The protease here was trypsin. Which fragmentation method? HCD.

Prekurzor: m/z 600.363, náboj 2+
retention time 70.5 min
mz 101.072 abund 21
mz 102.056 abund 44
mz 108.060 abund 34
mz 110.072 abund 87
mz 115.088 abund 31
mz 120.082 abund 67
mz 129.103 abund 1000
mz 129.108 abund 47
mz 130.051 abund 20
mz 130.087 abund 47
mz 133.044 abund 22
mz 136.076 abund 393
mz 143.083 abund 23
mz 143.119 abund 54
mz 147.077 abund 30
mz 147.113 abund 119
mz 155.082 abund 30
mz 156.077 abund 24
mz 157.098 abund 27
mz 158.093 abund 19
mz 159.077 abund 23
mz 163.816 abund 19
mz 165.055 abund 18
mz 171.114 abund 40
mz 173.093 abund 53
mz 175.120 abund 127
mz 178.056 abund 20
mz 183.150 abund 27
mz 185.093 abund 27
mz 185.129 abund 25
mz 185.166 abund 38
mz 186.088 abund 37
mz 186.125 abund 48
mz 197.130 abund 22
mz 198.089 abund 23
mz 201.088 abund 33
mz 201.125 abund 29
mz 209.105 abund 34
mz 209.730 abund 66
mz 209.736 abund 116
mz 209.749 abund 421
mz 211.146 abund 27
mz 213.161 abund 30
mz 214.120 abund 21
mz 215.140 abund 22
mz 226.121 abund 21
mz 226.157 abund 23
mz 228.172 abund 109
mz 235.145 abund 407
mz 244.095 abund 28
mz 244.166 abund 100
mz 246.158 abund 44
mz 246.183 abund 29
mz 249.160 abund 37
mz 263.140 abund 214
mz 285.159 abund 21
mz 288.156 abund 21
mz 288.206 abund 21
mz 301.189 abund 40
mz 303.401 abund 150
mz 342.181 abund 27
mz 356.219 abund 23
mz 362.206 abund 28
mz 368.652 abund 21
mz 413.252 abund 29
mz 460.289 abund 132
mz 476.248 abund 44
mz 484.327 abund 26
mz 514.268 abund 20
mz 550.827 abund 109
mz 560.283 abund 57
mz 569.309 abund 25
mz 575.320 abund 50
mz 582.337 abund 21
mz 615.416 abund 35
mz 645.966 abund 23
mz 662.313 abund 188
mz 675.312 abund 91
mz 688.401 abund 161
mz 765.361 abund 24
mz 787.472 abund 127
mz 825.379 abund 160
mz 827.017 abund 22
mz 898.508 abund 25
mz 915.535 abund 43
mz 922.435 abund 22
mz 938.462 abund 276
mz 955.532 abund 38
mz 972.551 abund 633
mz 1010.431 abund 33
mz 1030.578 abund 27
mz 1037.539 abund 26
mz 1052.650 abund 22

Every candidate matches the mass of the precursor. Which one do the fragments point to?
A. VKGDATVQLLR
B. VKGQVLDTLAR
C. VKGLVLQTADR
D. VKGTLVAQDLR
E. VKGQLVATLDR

(B)

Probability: 0.99
Peak identities:
101.07: Q immonium
158.09: y1-NH3
175.12: y1
211.15: b2-NH3
228.17: b2
246.16: y2
285.16: int(GQV)
362.21: b7-NH3++
413.25: b4
460.29: y4
550.83: y10++
575.32: y5
688.40: y6
787.47: y7
898.51: y8-NH3
915.54: y8
955.53: y9-NH3
972.55: y9
Further peaks fit a co-eluting peptide: YVLYGENGTGK (2+, m/z 600.80): y1 147.11, b2 263.14, y5 476.25, y7 662.31, y8 825.38, y9 938.46